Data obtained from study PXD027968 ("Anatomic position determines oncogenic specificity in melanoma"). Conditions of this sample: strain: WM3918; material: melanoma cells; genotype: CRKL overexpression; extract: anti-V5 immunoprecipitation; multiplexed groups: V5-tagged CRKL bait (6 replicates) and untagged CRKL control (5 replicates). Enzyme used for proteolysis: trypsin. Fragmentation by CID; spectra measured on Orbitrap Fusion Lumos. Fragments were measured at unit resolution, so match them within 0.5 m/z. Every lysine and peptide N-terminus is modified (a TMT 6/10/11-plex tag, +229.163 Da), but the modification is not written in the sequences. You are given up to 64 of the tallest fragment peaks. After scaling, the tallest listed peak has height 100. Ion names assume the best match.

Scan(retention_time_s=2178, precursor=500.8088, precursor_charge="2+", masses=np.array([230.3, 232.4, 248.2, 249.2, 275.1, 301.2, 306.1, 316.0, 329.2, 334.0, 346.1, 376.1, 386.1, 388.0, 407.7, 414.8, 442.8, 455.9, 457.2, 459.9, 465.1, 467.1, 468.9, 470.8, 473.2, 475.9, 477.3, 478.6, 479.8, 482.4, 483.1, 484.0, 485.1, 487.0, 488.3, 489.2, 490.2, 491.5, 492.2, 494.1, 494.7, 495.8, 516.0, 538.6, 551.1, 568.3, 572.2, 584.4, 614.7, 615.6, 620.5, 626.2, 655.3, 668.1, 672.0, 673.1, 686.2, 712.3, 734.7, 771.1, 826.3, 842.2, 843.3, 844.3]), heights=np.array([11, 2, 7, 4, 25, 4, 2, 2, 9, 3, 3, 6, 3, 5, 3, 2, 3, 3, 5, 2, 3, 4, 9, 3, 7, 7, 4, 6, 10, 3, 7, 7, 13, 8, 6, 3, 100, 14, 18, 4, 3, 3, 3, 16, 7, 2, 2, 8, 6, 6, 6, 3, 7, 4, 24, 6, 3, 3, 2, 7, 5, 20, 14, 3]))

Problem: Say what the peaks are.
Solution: 346.1 y(4), 329.2 b(1), 386.1 b(2), 485.1 b(3), 584.4 b(4), 712.3 b(6), 826.3 b(8), 301.2 a(1), 457.2 a(3), 491.5 parent-H2O 2+

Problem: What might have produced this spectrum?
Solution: VGVVAGGGR
Estimated confidence: 0.99

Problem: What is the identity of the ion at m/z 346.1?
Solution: Ion y(4) is the peak at m/z 346.1: the last 4 residues (GGGR), charge 1+.

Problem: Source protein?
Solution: Large ribosomal subunit protein uL2 (RPL8, P62917), residues 166 to 174.

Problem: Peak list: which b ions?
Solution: b1, b2, b3, b4, b6 and b8.